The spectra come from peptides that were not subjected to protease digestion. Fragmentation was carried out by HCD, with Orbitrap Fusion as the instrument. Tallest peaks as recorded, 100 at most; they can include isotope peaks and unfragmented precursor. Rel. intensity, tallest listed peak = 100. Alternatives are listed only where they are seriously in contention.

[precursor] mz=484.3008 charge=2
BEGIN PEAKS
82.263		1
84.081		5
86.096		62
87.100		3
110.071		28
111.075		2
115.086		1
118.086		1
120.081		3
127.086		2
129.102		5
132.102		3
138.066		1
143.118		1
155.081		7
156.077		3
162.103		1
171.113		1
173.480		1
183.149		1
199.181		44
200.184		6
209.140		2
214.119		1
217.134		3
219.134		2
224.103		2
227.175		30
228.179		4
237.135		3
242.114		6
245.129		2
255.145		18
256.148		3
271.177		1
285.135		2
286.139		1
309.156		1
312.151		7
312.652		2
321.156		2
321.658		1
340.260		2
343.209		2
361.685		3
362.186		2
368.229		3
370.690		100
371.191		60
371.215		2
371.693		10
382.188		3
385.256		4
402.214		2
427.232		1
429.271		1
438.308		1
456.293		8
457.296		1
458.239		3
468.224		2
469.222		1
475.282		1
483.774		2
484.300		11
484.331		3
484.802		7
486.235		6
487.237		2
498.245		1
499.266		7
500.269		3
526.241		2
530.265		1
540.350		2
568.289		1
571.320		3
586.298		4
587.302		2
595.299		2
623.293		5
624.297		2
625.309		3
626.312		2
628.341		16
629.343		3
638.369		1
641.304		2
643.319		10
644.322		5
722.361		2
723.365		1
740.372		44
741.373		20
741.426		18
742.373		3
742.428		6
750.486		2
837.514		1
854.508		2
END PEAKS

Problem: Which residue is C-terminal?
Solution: L/I = leucine or isoleucine.

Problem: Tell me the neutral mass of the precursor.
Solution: The m/z less the proton mass (1.00728), all multiplied by 2, is 966.587 Da.

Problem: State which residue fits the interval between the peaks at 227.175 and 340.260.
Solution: The gap equals 113.085 and corresponds to leucine or isoleucine (L/I), which has a residue mass of 113.084.

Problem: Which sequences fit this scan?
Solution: {"LLLGDAPRL": "near certain"}

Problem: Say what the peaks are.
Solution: imm L/I (86.096), imm L/I isotope (87.100), y(1)+ (132.102), a(2)+ (199.181), a(2)+ isotope (200.184), b(2)+ (227.175), b(2)+ isotope (228.179), y(2)-NH3+ (271.177), internal-LGD (286.139), b(3)+ (340.260), y(3)-NH3+ (368.229), y(7)++ (371.215), y(3)+ (385.256), y(4)+ (456.293), y(4)+ isotope (457.296), parent++ (484.300), parent++ isotope (484.802), y(5)+ (571.320), y(6)+ (628.341), y(6)+ isotope (629.343), y(7)+ (741.426), y(7)+ isotope (742.428), y(8)+ (854.508)

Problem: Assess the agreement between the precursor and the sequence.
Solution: We calculate m/z 484.3004, so the error is +0.9 ppm.

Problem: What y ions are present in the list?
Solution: y1, y3, y4, y5, y6, y7 and y8.

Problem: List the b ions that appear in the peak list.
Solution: b2 and b3.